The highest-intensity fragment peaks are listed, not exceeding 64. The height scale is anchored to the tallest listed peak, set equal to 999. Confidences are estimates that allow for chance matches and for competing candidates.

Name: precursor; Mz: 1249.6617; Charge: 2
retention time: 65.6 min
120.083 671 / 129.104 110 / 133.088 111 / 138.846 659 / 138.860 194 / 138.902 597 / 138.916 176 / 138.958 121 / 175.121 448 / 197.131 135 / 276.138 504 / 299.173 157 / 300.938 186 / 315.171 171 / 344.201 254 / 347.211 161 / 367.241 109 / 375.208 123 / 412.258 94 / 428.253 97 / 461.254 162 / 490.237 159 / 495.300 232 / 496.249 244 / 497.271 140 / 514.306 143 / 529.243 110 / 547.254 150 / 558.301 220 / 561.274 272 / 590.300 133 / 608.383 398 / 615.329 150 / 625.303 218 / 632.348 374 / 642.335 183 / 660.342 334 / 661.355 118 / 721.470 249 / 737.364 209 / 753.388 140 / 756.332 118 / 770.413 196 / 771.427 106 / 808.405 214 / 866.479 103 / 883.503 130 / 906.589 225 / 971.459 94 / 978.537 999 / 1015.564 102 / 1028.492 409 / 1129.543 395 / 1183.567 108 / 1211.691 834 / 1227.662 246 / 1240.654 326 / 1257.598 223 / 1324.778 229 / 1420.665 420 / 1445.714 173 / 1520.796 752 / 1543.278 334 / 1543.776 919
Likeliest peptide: [Gln->pyro-Glu]-QLRDEMPIGVLAVDSIYTPIER
Estimated probability: 90%
PTMs: cyclisation to pyroglutamate on the N-terminus; Theoretical neutral mass: 2497.2887 Da; Bonds covered: 4 of 21; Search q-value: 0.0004; Species: Leuconostoc gelidum
Matched peaks: 175.121 = y1; 197.131 = a2; 367.241 = PIGV internal; 514.306 = y4; 625.303 = b5; 978.537 = y8; 1240.654 = prec-H2O++; 1520.796 = b14

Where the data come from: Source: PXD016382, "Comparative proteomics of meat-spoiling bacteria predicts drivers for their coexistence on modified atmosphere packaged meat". The sample: material: bacterial cells; medium: meat simulation medium; time: exponential growth phase. The proteins had been digested by trypsin. Setup: Q Exactive HF-X, HCD.